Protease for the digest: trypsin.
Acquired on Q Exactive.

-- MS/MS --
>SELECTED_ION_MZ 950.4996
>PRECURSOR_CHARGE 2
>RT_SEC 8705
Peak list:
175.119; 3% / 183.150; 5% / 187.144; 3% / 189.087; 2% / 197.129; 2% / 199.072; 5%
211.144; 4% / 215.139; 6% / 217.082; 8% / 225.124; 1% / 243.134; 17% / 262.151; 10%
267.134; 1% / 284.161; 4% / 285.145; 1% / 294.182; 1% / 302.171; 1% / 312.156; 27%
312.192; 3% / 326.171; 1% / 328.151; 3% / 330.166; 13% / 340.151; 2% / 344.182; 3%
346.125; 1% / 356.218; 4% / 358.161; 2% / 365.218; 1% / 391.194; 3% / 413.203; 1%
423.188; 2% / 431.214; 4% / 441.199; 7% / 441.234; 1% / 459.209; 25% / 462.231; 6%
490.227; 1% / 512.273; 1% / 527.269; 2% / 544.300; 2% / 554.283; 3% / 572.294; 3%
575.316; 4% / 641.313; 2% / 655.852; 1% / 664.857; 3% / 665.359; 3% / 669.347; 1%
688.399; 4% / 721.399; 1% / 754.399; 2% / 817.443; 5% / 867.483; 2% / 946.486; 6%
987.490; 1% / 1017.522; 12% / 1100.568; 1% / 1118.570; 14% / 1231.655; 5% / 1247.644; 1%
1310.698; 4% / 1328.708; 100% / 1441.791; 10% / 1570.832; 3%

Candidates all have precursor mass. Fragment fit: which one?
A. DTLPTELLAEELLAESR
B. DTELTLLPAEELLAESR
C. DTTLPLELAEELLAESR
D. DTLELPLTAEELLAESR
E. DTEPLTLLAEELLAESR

DTLELPLTAEELLAESR, choice D. Count the b and y ions that match: 12 for A, 14 for B, 11 for C, 21 for D and 11 for E.

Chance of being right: 0.99
Labelled peaks:
1328.708 y12+
312.156 b3-H2O+
459.209 b4+
243.134 int. LE
1118.570 y10+
330.166 b3+
1017.522 y9+
1441.791 y13+
262.151 y2+
217.082 b2+
441.199 b4-H2O+
946.486 y8+
215.139 int. TL
462.231 y4+
817.443 y7+
199.072 b2-H2O+
1231.655 y11+
183.150 int. LP-CO
431.214 a4+
575.316 y5+
688.399 y6+
211.144 int. LP
356.218 int. LEL
1310.698 y12-H2O+
187.144 int. TL-CO
344.182 int. TLE
391.194 y3+
572.294 b5+
1570.832 y14+
175.119 y1+
665.359 y12++ iso1
554.283 b5-H2O+
664.857 y12++
312.192 int. PLT
641.313 int. PLTAEE
189.087 a2+
197.129 int. TL-H2O
544.300 a5+
655.852 y12-H2O++
302.171 a3+
1100.568 y10-H2O+
225.124 int. LE-H2O
512.273 int. PLTAE
669.347 b6+
326.171 int. TLE-H2O
721.399 y13++
294.182 int. PLT-H2O